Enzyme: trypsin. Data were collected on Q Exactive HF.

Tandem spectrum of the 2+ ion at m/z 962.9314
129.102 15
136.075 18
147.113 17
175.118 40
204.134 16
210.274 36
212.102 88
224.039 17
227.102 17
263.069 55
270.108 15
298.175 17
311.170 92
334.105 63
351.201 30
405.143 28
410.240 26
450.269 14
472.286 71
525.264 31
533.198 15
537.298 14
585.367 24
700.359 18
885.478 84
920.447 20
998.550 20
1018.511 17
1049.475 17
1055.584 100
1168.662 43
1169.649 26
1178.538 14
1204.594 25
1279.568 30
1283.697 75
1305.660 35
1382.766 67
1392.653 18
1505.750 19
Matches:
- M[+15.9949]DAAQLTEEGYYSVFGK | confident, 99%
Error: -4.0 ppm; Explained intensity: 30%; Bonds covered: 14 of 16; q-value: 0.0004; Neutral mass: 1923.848 Da
Peak identities:
129.10 → y1-H2O
136.08 → imm(Y)
147.11 → y1
204.13 → y2
263.07 → b2
270.11 → b3-CH4SO
334.11 → b3
351.20 → y3
405.14 → b4
450.27 → y4
533.20 → b5
537.30 → y5
700.36 → y6
920.45 → y8
1049.48 → y9
1178.54 → y10
1279.57 → y11
1392.65 → y12
Further peaks fit a co-eluting peptide: MTPNVVDLGIGNELPTVR, 2+, precursor 963.01. Ions: y1 175.12, y4 472.29, y5 585.37, y8 885.48, y10 1055.58, y11 1168.66, y12 1283.70, y13 1382.77